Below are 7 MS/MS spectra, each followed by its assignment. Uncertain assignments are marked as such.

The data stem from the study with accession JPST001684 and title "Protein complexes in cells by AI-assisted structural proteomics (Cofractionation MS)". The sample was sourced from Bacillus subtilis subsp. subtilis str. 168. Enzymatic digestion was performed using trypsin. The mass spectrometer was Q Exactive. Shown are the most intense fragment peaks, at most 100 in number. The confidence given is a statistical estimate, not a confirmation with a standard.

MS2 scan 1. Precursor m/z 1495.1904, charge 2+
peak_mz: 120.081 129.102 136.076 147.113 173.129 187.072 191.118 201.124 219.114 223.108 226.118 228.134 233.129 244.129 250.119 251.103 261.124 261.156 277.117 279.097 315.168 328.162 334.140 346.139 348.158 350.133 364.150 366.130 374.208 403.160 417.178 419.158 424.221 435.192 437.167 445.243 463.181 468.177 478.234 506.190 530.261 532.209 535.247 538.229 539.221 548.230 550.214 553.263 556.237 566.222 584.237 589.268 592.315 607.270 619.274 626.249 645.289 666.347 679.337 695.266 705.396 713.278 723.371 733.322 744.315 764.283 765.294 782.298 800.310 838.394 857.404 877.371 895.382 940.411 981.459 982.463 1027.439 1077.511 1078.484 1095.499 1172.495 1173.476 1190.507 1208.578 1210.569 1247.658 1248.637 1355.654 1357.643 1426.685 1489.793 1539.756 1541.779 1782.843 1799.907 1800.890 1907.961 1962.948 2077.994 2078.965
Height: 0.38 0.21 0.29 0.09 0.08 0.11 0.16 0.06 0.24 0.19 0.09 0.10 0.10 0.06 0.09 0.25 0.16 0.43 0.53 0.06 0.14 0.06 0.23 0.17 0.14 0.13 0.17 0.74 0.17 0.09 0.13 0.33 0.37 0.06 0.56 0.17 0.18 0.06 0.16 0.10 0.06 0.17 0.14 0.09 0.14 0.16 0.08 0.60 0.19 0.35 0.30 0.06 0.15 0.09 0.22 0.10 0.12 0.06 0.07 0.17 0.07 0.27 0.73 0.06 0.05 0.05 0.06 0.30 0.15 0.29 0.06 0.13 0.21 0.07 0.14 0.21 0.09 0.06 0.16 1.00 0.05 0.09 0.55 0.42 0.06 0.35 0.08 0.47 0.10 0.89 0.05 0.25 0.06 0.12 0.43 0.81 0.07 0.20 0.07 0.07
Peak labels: {"147.113": "y(1) +K", "261.156": "y(2) +N", "424.221": "y(3) +Y", "553.263": "y(4) +E", "666.347": "y(5) +I", "723.371": "y(6) +G", "838.394": "y(7) +D", "981.459": "y(8) +E[+14.0157]", "1095.499": "y(9) +N", "1208.578": "y(10) +I", "1355.654": "y(11) +F", "1426.685": "y(12) +A", "1962.948": "y(16)", "251.103": "b(2) +SY", "366.130": "b(3) +D", "437.167": "b(4) +A", "584.237": "b(5) +F", "713.278": "b(6) +E", "800.310": "b(7) +S", "1027.439": "b(9) +IN", "1190.507": "b(10) +Y", "129.102": "y(1)-H2O", "244.129": "y(2)-NH3", "535.247": "y(4)-H2O", "419.158": "b(4)-H2O", "566.222": "b(5)-H2O", "695.266": "b(6)-H2O", "782.298": "b(7)-H2O", "895.382": "b(8)-H2O", "1172.495": "b(10)-H2O", "1173.476": "b(10)-NH3", "223.108": "a(2)", "556.237": "a(5)", "173.129": "internal SI-CO", "187.072": "internal DA", "191.118": "internal AF-CO", "201.124": "internal SI", "219.114": "internal AF", "228.134": "internal IN", "233.129": "internal YP-CO", "261.124": "internal YP", "277.117": "internal FE", "279.097": "internal YD", "315.168": "internal SIN", "334.140": "internal DAF", "346.139": "internal FES-H2O", "348.158": "internal AFE", "350.133": "internal YDA", "364.150": "internal FES", "374.208": "internal PYI", "445.243": "internal PYIA", "463.181": "internal DAFE", "478.234": "internal SINY", "538.229": "internal NYPY", "592.315": "internal PYIAF", "705.396": "internal PYIAFI", "120.081": "imm(F)", "136.076": "imm(Y)"}
Shortlist:
1. SYDAFESINYPYIAFINE[+14.0157]DGIEYNK (90%)
Precursor error: -1.4 ppm
Explained intensity: 74%
Bonds covered: 20 of 24
From protein: L-asparaginase 1 (ansA, P26900)
Position in protein: 161-185
Organism: Bacillus subtilis
Order not fixed by the main ion series: S1-Y2, I8-N9, P11-I13

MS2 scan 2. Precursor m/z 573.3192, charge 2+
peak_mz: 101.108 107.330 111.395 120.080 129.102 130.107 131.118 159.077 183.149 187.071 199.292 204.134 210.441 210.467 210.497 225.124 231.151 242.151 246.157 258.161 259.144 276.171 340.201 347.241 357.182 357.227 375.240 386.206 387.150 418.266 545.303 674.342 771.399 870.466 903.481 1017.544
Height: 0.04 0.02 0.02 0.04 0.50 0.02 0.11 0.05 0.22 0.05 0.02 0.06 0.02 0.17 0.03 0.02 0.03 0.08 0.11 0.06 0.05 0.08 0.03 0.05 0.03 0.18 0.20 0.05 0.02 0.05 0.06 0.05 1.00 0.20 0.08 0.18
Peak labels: {"246.157": "y(2) +GR[+14.0157]", "545.303": "y(5) +GIE", "674.342": "y(6) +E", "771.399": "y(7) +P", "386.206": "y(7)++", "870.466": "y(8) +V", "1017.544": "y(9) +F", "276.171": "b(2) +KF", "375.240": "b(3) +V", "357.182": "y(3)-H2O", "258.161": "b(2)-H2O", "259.144": "b(2)-NH3", "357.227": "b(3)-H2O", "101.108": "a(1)", "347.241": "a(3)", "159.077": "internal EG-CO", "187.071": "internal EG", "120.080": "imm(F)"}
Shortlist:
1. KFVPEGIEGR[+14.0157] (65%)
2. KFVPEGIE[+14.0157]GR (25%)
From protein: Inosine-5'-monophosphate dehydrogenase (guaB, P21879)
Position in protein: 412-421
Organism: Bacillus subtilis

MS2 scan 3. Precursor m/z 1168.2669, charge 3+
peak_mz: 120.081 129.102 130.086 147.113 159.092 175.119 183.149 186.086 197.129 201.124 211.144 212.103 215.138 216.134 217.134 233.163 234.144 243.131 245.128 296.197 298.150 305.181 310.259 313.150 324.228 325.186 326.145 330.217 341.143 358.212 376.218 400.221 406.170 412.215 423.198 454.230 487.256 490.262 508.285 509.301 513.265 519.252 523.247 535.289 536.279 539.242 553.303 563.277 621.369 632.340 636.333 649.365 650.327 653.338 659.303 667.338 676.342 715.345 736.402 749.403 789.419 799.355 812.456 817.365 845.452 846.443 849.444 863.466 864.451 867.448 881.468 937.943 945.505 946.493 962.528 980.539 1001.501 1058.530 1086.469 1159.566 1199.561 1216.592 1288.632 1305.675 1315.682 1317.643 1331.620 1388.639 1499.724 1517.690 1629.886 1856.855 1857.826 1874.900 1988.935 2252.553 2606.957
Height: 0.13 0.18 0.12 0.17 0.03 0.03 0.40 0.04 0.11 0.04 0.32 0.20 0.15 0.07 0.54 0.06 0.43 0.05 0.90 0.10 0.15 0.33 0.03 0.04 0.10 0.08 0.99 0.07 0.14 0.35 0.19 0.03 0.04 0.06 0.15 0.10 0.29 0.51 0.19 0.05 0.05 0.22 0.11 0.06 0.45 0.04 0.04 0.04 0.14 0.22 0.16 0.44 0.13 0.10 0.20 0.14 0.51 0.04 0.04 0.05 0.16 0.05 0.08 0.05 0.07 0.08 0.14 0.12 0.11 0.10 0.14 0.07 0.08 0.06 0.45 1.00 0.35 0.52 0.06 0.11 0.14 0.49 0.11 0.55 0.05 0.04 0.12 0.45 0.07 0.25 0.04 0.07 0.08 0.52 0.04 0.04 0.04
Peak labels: {"147.113": "y(1) +K", "234.144": "y(2) +S", "305.181": "y(3) +A", "376.218": "y(4) +A", "490.262": "y(5) +N", "676.342": "y(6) +W", "789.419": "y(7) +I", "1001.501": "y(9) +PD", "1058.530": "y(10) +G", "1159.566": "y(11) +T", "1216.592": "y(12) +G", "1331.620": "y(13) +D", "1388.639": "y(14) +G", "1517.690": "y(15) +E", "1874.900": "y(18) +PFI", "937.943": "y(18)++", "215.138": "b(2) +IT", "881.468": "b(9)", "980.539": "b(10) +V", "1305.675": "b(13) +PNN", "129.102": "y(1)-H2O", "130.086": "y(1)-NH3", "216.134": "y(2)-H2O", "358.212": "y(4)-H2O", "1199.561": "y(12)-NH3", "197.129": "b(2)-H2O", "296.197": "b(3)-H2O", "636.333": "b(7)-H2O", "863.466": "b(9)-H2O", "864.451": "b(9)-NH3", "962.528": "b(10)-H2O", "183.149": "internal PI-CO", "186.086": "internal NA", "201.124": "internal TV", "211.144": "internal PI", "212.103": "internal PN", "217.134": "internal PF-CO", "243.131": "internal IE", "245.128": "internal PF", "313.150": "internal GTGP", "324.228": "internal PII", "325.186": "internal NPI", "326.145": "internal PNN", "341.143": "internal VSN[-17.0265]G", "423.198": "internal PNNP", "487.256": "internal PFIE", "536.279": "internal PNNPI", "649.365": "internal PNNPII", "659.303": "internal PFIEGD", "120.081": "imm(F)", "159.092": "imm(W)"}
Shortlist:
1. ITVSN[-17.0265]GVLNVPNNPIIPFIEGDGTGPDIWNAASK (65%)

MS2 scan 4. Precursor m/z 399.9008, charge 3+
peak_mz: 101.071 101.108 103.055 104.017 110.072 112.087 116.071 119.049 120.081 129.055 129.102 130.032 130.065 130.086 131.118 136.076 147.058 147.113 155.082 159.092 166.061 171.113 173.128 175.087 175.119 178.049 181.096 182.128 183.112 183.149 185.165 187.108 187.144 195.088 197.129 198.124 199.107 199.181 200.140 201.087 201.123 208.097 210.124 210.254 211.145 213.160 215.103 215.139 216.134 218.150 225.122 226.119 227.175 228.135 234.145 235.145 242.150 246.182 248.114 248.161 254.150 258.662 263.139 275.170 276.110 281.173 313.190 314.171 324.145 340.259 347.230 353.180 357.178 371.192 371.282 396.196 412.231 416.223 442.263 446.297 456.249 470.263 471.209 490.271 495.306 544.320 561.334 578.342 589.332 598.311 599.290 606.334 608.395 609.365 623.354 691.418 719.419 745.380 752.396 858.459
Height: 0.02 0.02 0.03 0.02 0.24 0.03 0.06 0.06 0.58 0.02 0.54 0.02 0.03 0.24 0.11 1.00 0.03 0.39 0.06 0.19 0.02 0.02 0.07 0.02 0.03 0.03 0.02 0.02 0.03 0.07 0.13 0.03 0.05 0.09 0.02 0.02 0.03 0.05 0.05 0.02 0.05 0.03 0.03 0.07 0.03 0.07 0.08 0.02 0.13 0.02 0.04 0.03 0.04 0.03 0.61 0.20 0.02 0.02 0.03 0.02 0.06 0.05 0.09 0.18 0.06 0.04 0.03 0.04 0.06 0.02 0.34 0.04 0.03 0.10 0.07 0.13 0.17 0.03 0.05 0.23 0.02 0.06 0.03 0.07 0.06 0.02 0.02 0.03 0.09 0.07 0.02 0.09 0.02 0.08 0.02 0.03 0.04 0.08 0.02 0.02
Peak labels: {"147.113": "y(1) +K", "234.145": "y(2) +S", "347.230": "y(3) +L", "446.297": "y(4) +V", "609.365": "y(5) +Y", "490.271": "b(4)", "589.332": "b(5) +V", "752.396": "b(6) +Y", "129.102": "y(1)-H2O", "130.086": "y(1)-NH3", "216.134": "y(2)-H2O", "215.139": "y(4)-NH3++", "173.128": "internal LS-CO", "183.112": "internal LS-H2O", "185.165": "internal VL-CO", "187.108": "internal AE[+14.0157]-CO", "200.140": "internal KA", "201.123": "internal LS", "213.160": "internal VL", "215.103": "internal AE[+14.0157]", "235.145": "internal VY-CO", "263.139": "internal VY", "314.171": "internal AE[+14.0157]V", "442.263": "internal KAE[+14.0157]V", "101.108": "imm(K)", "120.081": "imm(F)", "136.076": "imm(Y)"}
Shortlist:
1. FKAE[+14.0157]VYVLSK (85%)
Precursor error: +0.1 ppm
Explained intensity: 60%
Bonds covered: 6 of 9
From protein: Elongation factor Tu (tuf, P33166)
Position in protein: 307-316
Organism: Bacillus subtilis
Order not fixed by the main ion series: F1-E4

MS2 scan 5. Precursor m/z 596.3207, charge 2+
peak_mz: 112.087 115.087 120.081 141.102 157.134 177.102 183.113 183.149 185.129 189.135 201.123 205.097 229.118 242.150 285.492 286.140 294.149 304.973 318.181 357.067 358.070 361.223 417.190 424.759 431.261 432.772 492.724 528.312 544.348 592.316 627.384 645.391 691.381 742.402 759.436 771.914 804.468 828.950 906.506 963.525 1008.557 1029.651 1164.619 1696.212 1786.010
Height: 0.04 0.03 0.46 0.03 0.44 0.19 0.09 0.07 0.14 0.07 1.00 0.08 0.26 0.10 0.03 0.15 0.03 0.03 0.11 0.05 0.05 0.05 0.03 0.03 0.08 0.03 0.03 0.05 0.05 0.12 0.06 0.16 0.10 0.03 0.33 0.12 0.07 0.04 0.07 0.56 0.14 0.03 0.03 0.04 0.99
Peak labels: {"189.135": "y(1) +R[+14.0157]", "318.181": "y(2) +E", "431.261": "y(3) +L", "544.348": "y(4) +L", "645.391": "y(5) +T", "759.436": "y(6) +N", "906.506": "y(7) +F", "963.525": "y(8) +G", "229.118": "b(2) +DL", "286.140": "b(3) +G", "627.384": "y(5)-H2O", "201.123": "a(2)", "177.102": "internal GF-CO", "205.097": "internal GF", "120.081": "imm(F)"}
Shortlist:
1. DLGFNTLLER[+14.0157] (75%)
2. DLGFNTLLE[+14.0157]R (15%)
From protein: DNA polymerase I (polA, O34996)
Position in protein: 277-286
Organism: Bacillus subtilis

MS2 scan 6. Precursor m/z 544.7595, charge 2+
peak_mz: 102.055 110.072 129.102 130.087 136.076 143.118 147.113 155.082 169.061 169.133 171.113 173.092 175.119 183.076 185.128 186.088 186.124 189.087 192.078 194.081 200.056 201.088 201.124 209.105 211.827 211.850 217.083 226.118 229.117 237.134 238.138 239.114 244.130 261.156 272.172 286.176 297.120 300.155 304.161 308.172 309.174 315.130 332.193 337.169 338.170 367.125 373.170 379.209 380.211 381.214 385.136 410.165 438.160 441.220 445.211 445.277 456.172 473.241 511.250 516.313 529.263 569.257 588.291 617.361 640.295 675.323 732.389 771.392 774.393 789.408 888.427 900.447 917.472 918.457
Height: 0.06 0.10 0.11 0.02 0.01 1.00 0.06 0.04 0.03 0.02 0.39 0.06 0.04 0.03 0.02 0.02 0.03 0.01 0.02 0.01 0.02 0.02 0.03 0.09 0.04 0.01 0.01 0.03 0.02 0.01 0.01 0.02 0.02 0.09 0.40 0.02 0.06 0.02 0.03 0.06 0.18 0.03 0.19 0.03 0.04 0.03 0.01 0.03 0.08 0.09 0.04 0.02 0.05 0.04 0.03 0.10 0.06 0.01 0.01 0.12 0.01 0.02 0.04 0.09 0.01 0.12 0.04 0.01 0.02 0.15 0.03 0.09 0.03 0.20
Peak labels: no assignments
Shortlist: not identified

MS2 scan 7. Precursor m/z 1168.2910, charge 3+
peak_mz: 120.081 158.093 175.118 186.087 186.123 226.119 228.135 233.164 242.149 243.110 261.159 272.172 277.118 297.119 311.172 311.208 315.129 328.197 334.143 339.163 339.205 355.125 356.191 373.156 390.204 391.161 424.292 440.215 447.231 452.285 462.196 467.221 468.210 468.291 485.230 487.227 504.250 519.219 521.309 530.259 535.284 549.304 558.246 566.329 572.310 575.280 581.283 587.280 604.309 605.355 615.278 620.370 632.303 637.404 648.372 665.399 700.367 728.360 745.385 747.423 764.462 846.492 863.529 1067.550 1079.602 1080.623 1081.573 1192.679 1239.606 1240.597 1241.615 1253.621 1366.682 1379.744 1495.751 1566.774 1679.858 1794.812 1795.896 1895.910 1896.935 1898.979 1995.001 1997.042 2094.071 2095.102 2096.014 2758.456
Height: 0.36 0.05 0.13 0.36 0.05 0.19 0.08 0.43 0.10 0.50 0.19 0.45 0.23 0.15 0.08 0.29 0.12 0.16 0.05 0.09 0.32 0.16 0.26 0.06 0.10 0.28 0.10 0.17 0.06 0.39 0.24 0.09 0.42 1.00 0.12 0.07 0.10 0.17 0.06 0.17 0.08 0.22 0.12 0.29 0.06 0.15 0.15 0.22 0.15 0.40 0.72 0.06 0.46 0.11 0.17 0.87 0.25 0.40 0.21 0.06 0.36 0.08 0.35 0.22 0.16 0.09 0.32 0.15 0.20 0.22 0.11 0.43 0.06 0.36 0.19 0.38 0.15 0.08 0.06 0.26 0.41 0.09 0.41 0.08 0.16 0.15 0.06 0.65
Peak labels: {"175.118": "y(1) +R", "272.172": "y(2) +P", "186.123": "y(3)++ +V", "468.291": "y(4) +P", "605.355": "y(5) +H", "1081.573": "y(9)", "1253.621": "y(11) +GD", "1495.751": "y(13) +EI", "1566.774": "y(14) +A", "1679.858": "y(15) +I", "1995.001": "y(18) +VTD", "2094.071": "y(19) +V", "2758.456": "y(26)", "1379.744": "y(26)++", "261.159": "b(2) +IF", "390.204": "b(3) +E", "504.250": "b(4) +N", "575.280": "b(5) +A", "632.303": "b(6) +G", "745.385": "b(7) +I", "158.093": "y(1)-NH3", "558.246": "b(5)-NH3", "615.278": "b(6)-NH3", "728.360": "b(7)-NH3", "233.164": "a(2)", "604.309": "a(6)", "186.087": "internal NA", "226.119": "internal PAG", "228.135": "internal LN", "242.149": "internal AGI", "243.110": "internal NAG", "277.118": "internal FE", "297.119": "internal ENA-H2O", "315.129": "internal ENA", "356.191": "internal NAGI", "391.161": "internal FEN", "452.285": "internal PAGLL", "462.196": "internal FENA", "566.329": "internal PAGLLN", "120.081": "imm(F)"}
Shortlist:
1. IFENAGIPAGLLNVVVTDIAEIGDSFVE[+14.0157]HPVPR (60%)
2. IFENAGIPAGLLNVVVTDIAEIGD[+14.0157]SFVEHPVPR (15%)
3. IFENAGIPAGLLNVVVTDIAE[+14.0157]IGDSFVEHPVPR (10%)
From protein: Benzaldehyde dehydrogenase YfmT (yfmT, O06478)
Position in protein: 193-225
Organism: Bacillus subtilis